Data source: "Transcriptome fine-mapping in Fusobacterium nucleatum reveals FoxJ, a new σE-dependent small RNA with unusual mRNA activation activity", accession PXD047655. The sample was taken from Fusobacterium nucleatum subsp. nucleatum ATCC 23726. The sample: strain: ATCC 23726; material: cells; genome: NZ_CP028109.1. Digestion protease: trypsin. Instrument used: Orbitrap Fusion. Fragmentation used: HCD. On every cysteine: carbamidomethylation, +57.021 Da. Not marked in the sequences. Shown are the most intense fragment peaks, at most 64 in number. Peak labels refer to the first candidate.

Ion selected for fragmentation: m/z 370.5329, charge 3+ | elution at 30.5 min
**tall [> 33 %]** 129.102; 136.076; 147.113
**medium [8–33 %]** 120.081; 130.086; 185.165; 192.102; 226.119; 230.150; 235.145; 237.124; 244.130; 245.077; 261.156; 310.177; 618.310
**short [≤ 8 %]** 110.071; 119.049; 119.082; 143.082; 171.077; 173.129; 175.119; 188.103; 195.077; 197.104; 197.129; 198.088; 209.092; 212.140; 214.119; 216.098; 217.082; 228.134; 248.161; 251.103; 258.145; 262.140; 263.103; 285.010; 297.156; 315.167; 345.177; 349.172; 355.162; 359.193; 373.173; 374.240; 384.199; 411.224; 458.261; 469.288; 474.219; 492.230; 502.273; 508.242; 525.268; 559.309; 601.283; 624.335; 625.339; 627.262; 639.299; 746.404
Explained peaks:
129.102 y1-H2O
130.086 y1-NH3
136.076 imm(Y)
147.113 y1
235.145 a2
244.130 y2-NH3
261.156 y2
345.177 int. TKD
355.162 int. KDE-H2O
373.173 int. KDE
374.240 y3
474.219 int. TKDE
508.242 int. YTKD
601.283 y5-NH3
618.310 y5
746.404 y6
What it could be:
#1 VYTKDEINK - very high, 98%
Mods: none | Elemental formula: C49H80N12O17 | Theoretical neutral mass: 1108.5764 Da | Error: +0.4 ppm | Share of listed intensity explained: 51% | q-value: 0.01 | From protein: Putative glycolate oxidase, subunit GlcD (glcD, D5REL4) | Protein positions: 25-33 | Organism: Fusobacterium nucleatum